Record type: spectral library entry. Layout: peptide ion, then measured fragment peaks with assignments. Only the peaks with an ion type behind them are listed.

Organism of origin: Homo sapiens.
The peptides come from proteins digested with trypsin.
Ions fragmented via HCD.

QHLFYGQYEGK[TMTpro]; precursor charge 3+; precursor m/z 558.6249
[
110.071 = 39.5 "immonium H"
120.081 = 9.7 "immonium F"
136.075 = 100.0 "immonium Y"
186.087 = 5.8 "internal GQ"
226.164 = 4.4 "y1(2+)"
248.114 = 8.7 "b2-H2O"
249.098 = 16.7 "b2-NH3"
254.675 = 3.4 "y2(2+)"
265.118 = 7.0 "internal YE-CO"
266.124 = 13.2 "b2"
293.113 = 3.8 "internal YE"
305.215 = 10.9 "intact tag"
361.197 = 5.3 "b3-H2O"
362.180 = 9.3 "b3-NH3"
379.207 = 12.0 "b3"
451.320 = 21.8 "y1"
508.267 = 4.2 "b4-H2O"
508.342 = 39.1 "y2"
509.254 = 5.8 "b4-NH3"
526.277 = 5.5 "b4"
619.375 = 6.2 "y3-H2O"
637.383 = 12.3 "y3"
689.341 = 4.5 "b5"
746.362 = 4.7 "b6"
800.447 = 3.4 "y4"
]
Certainty: 99%

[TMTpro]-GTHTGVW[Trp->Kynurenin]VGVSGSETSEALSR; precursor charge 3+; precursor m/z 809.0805
[
110.071 = 19.6 "immonium H"
175.119 = 15.0 "y1"
300.675 = 27.2 "b3(2+)"
342.194 = 12.3 "b4-H2O(2+)"
351.199 = 36.9 "b4(2+)"
370.704 = 52.1 "b5-H2O(2+)"
379.710 = 82.5 "b5(2+)"
429.244 = 45.2 "b6(2+)"
446.271 = 17.5 "y4"
463.285 = 17.6 "b2"
515.276 = 15.2 "b7-H2O(2+)"
524.280 = 98.7 "b7(2+)"
564.807 = 9.1 "b8-H2O(2+)"
600.343 = 31.5 "b3"
602.325 = 23.3 "b9(2+)"
701.390 = 10.7 "b4"
758.412 = 15.9 "b5"
763.391 = 16.6 "y7"
857.480 = 15.0 "b6"
892.434 = 11.1 "y8"
979.466 = 12.6 "y9"
1036.487 = 42.3 "y10"
1123.518 = 77.1 "y11"
1222.584 = 18.7 "y12"
1261.601 = 9.1 "y13-H2O"
1279.607 = 100.0 "y13"
1378.678 = 24.9 "y14"
1551.740 = 9.8 "y15-NH3"
1568.748 = 9.1 "y15"
]
Certainty: 90%

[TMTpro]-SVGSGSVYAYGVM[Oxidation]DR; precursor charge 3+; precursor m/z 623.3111
[
136.075 = 100.0 "immonium Y"
175.119 = 28.9 "y1"
207.112 = 13.8 "internal YA-CO"
235.107 = 5.2 "internal YA"
305.215 = 10.8 "intact tag"
392.247 = 10.5 "b1"
437.179 = 4.3 "y3"
491.316 = 11.1 "b2"
529.271 = 23.9 "y5-CH4SO"
548.336 = 15.8 "b3"
593.269 = 21.0 "y5"
635.365 = 8.5 "b4"
692.334 = 27.6 "y6-CH4SO"
692.394 = 12.9 "b5"
751.426 = 8.4 "a6"
756.331 = 17.8 "y6"
761.410 = 45.3 "b6-H2O"
763.368 = 26.0 "y7-CH4SO"
779.421 = 44.3 "b6"
827.367 = 11.1 "y7"
850.496 = 8.7 "a7"
860.477 = 7.8 "b7-H2O"
878.489 = 27.7 "b7"
926.433 = 30.2 "y8-CH4SO"
990.432 = 9.7 "y8"
]
Certainty: 99%

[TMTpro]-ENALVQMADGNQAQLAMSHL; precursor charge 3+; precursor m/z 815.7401
[
110.071 = 31.1 "immonium H"
225.098 = 10.2 "internal SH"
228.134 = 18.5 "internal VQ"
269.160 = 22.4 "y2"
305.215 = 8.7 "intact tag"
356.192 = 14.3 "y3"
434.258 = 9.8 "b1"
487.233 = 8.5 "y4"
548.300 = 21.6 "b2"
558.269 = 13.2 "y5"
591.343 = 12.9 "a3"
619.337 = 95.1 "b3"
671.353 = 8.4 "y6"
704.424 = 12.9 "a4"
732.421 = 100.0 "b4"
782.387 = 5.4 "y7-NH3"
831.489 = 43.8 "b5"
870.449 = 8.8 "y8"
959.548 = 20.3 "b6"
]
Certainty: 99%